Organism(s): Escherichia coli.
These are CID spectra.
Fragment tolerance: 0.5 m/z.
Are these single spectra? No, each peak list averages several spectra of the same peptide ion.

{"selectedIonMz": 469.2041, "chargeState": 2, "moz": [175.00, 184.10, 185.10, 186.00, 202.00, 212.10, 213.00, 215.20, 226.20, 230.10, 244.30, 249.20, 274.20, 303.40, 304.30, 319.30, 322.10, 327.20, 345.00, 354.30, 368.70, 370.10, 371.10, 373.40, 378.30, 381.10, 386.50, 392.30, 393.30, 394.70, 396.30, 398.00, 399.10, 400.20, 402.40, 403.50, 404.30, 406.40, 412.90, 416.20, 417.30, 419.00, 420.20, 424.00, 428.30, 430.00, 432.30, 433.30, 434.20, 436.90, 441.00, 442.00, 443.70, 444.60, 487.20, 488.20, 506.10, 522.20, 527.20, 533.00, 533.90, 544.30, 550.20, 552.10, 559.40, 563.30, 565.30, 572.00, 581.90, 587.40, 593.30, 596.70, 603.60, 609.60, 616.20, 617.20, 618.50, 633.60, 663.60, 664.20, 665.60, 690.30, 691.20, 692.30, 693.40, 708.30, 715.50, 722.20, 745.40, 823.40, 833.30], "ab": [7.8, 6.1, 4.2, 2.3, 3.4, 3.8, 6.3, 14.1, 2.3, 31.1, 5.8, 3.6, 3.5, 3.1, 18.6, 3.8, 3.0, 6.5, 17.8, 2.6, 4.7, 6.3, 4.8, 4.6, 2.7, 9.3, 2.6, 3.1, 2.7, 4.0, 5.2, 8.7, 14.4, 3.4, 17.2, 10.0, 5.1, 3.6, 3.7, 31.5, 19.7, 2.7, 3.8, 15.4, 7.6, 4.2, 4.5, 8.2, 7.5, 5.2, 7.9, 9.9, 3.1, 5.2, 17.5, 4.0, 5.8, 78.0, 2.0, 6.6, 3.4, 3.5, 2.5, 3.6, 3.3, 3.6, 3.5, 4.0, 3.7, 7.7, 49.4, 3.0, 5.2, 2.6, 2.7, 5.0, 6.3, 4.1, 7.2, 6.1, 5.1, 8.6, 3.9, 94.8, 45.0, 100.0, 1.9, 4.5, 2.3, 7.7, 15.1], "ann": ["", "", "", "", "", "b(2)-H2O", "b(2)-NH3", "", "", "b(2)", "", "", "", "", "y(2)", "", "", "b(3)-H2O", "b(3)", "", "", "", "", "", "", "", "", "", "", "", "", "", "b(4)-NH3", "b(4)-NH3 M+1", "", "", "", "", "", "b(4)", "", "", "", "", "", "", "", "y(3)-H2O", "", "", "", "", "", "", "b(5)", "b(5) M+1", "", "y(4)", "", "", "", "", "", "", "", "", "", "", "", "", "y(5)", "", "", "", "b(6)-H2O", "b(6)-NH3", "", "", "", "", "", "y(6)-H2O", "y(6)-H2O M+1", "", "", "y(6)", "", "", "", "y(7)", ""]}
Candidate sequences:
1. NDDAAFER [very high, 99%]
Calculated mass: 936.3937 Da
Explained intensity: 45%
Organism: Escherichia coli
Order not shown by the fragments: E7-R8